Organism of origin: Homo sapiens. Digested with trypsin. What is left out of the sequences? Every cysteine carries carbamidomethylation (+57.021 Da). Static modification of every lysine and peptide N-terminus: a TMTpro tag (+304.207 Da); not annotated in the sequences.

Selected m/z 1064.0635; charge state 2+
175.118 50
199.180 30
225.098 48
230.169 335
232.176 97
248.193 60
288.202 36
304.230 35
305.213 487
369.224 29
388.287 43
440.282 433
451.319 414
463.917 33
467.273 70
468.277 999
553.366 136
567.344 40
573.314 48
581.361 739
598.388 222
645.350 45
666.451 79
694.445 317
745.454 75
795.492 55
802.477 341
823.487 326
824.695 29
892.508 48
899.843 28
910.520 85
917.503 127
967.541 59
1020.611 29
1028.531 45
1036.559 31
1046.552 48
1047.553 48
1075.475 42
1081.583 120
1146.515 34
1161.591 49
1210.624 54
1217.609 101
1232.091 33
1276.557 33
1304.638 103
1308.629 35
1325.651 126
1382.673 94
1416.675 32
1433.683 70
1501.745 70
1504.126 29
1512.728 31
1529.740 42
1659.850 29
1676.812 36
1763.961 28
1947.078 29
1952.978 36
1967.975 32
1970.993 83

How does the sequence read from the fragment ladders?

Precursor: m/z 1064.0635; charge: 2+; neutral mass: 2126.112 Da.

y series, C-terminal end first, starting from the mass of water plus a proton (19.018):
y1 451.319: +432.301 = K(+304.21)
y2 598.388: +147.069 = F
y3 745.454: +147.066 = F
y4 802.477: +57.023 = G
y5 917.503: +115.026 = D
y6 1046.552: +129.049 = E
y8 1217.609: +171.057 = a gap (could be G + N, in either order)
y9 1304.638: +87.029 = S
y10 1433.683: +129.045 = E
y12 1659.850: +226.167 = a gap consistent with L/I + L/I
Last y -> MH+ (whole peptide): 467.27 = Y with the terminal +304.21

Reading from the N-terminal end, the b series starts at a proton (1.007):
b1 468.277: +467.270 = Y with the terminal +304.21
b2 581.361: +113.084 = L/I
b3 694.445: +113.084 = L/I
b4 823.487: +129.042 = E
b5 910.520: +87.033 = S
b6 967.541: +57.021 = G
b7 1081.583: +114.042 = N
b8 1210.624: +129.041 = E
b9 1325.651: +115.027 = D
b10 1382.673: +57.022 = G
b11 1529.740: +147.067 = F
b12 1676.812: +147.072 = F
Delta (MH+ - H2O - last b): 432.30 = K(+304.21)

Match: YLIESGNEDGFFK, calculated mass 2126.118 Da. The steps do not tell L from I, so the letters chosen there are not shown by the ladders.

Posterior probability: 0.99
Marked peaks: 305.213 cleaved tag; 440.282 a1; 451.319 y1; 468.277 b1; 553.366 a2; 581.361 b2; 598.388 y2; 666.451 a3; 694.445 b3; 745.454 y3; 795.492 a4; 802.477 y4; 823.487 b4; 892.508 b5-H2O; 910.520 b5; 917.503 y5; 967.541 b6; 1028.531 y6-H2O; 1046.552 y6; 1047.553 y6 isotope; 1081.583 b7; 1210.624 b8; 1217.609 y8; 1304.638 y9; 1308.629 b9-NH3; 1325.651 b9; 1382.673 b10; 1433.683 y10; 1501.745 a11; 1512.728 b11-NH3; 1529.740 b11; 1659.850 y12; 1676.812 b12